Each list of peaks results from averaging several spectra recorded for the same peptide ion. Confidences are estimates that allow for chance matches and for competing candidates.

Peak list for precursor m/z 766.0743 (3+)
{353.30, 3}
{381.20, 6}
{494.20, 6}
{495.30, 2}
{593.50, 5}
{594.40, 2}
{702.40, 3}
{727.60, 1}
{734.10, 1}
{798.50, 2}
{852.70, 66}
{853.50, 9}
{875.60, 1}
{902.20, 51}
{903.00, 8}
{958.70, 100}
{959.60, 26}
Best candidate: Q(-17.03)VAVLVPTTLLAQQHYDNFR, 60%
Marked peaks:
353.30 a(4)
381.20 b(4)
494.20 b(5)
495.30 b(5) isotope
593.50 b(6)
594.40 b(6) isotope
852.70 y(14)^2
902.20 y(15)^2
958.70 y(16)^2

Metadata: This sample is of Escherichia coli origin. Acquired with CID fragmentation. Low-resolution MS/MS; allow 0.5 m/z on fragment masses.